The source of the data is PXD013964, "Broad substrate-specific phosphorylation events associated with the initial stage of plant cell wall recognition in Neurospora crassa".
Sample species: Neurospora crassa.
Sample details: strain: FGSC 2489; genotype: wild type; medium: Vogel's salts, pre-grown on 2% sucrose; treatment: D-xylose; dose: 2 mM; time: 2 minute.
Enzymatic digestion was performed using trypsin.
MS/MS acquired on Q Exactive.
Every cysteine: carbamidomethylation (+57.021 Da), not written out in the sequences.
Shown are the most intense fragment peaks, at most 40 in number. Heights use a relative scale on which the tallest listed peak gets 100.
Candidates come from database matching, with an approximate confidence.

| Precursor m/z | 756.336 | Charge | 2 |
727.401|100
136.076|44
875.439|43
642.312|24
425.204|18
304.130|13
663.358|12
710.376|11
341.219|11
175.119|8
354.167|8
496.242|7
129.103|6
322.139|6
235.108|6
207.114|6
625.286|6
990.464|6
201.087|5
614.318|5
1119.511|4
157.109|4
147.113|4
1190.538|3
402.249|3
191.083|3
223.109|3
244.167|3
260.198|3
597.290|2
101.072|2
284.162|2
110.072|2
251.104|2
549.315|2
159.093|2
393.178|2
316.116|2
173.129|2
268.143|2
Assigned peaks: y1 = 175.119, y4 = 402.249, y5 = 549.315, y6 = 663.358, y8 = 875.439, y9 = 990.464, y10 = 1119.511, y11 = 1190.538, b3 = 322.139, b4 = 393.178, y1-H2O = 157.109, b3-H2O = 304.130, AED internal = 316.116, Y immonium = 136.076
Call: ASYAEDPDNFAGVR
ID confidence: probable
Molecular formula: C65H94N18O24
Source protein: Carboxylesterase type B domain-containing protein (NCU04930, V5IPT2)
Residues: 457-470
Taxon: Neurospora crassa
Precursor neutral mass: 1510.657 Da
Residues the ladder does not order: A1-Y3, P7-D8, A11-V13